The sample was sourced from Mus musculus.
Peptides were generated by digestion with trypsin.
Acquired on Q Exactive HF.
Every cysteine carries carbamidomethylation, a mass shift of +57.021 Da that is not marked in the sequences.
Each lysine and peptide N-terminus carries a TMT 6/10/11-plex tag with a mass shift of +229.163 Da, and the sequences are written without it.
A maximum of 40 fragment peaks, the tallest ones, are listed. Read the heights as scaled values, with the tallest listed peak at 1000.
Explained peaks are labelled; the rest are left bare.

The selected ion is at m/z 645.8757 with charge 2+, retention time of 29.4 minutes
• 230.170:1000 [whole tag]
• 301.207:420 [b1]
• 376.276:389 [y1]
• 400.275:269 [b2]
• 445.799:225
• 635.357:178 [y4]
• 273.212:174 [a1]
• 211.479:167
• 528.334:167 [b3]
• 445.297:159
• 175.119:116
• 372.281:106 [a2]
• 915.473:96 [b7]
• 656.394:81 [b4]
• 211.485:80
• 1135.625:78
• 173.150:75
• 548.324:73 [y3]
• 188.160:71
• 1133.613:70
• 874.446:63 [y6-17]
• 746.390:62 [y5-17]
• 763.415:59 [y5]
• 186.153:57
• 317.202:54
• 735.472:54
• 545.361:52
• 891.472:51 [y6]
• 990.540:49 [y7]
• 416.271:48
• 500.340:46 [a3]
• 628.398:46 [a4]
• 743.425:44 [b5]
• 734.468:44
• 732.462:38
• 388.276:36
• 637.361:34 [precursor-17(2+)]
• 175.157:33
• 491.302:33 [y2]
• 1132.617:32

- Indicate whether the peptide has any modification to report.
  None to report.

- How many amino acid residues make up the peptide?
  Number of residues: 8.

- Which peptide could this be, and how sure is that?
  AVQQSGDK
P(correct): 0.99
Could also be: nothing close

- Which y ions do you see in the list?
  y1, y2, y3, y4, y5, y6 and y7.

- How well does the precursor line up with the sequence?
  theoretical_mz=645.8745; error=+1.8 ppm.